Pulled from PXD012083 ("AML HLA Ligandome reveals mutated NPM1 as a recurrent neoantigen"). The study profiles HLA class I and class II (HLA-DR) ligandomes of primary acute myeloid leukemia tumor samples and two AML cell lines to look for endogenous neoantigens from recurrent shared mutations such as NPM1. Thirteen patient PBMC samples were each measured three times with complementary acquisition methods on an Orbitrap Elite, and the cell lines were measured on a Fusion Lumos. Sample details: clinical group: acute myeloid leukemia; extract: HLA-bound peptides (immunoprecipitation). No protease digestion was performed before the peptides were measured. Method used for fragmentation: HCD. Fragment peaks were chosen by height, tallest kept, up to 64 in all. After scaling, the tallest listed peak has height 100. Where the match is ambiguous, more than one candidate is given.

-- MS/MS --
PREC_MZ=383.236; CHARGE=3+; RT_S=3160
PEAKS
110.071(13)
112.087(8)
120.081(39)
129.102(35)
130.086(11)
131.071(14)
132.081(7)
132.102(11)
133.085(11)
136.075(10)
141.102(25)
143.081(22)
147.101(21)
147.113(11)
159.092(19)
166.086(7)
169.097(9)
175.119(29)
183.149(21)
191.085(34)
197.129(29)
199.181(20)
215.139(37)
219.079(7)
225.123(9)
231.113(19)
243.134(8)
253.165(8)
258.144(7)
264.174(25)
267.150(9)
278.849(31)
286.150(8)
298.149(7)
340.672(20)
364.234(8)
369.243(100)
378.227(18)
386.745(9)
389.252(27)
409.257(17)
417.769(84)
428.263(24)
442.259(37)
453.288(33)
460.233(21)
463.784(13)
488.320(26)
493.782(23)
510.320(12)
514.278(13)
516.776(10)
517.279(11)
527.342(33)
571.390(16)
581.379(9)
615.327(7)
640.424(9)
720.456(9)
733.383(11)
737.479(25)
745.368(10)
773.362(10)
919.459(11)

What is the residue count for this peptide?
Its length is 10 residues.

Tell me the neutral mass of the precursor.
Taking the proton mass 1.00728 off the m/z and then multiplying by 3 gives 1146.686 Da.

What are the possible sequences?
ELAPPLPVRR
Certainty: 0.99

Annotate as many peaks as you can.
369.243 -> y6^2; 417.769 -> y7^2; 215.139 -> a2; 453.288 -> y8^2; 527.342 -> y4; 278.849 -> y7^3; 175.119 -> y1; 737.479 -> y6; 264.174 -> y4^2; 409.257 -> y7-17^2; 510.320 -> y4-17; 640.424 -> y5; 720.456 -> y6-17; 225.123 -> b2-18; 112.087 -> immonium R-17; 243.134 -> b2